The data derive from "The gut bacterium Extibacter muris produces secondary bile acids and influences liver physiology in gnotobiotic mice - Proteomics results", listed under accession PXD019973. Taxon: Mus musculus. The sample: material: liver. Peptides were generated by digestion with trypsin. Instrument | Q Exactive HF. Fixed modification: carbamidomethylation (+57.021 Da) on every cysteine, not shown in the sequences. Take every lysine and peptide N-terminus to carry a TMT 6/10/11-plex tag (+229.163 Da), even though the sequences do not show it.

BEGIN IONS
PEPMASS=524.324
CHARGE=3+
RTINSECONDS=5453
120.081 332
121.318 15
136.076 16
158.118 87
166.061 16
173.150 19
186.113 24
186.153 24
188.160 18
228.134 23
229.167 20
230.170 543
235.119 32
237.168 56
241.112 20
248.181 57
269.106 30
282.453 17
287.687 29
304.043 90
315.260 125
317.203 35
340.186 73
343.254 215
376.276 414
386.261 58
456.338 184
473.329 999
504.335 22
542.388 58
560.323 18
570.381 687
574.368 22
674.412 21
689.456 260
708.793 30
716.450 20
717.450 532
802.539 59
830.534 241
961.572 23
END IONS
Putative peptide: ILNFLMHPK
Conf.: 0.99
Monoisotopic mass: 1569.9471 Da | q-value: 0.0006 | Source protein: Protein DEK (Dek, Q7TNV0) | Location: 183-191
Fragment assignments:
ion	m/z
y1	376.276
y2	473.329
y2^2	237.168
b1	343.254
b2	456.338
b3	570.381
b4	717.450
b5	830.534
b6	961.572
a1	315.260
a3	542.388
a4	689.456
a5	802.539
internal LN	228.134
internal HP	235.119
internal MH-CO	241.112
internal MH	269.106
F immonium	120.081
tag ion	230.170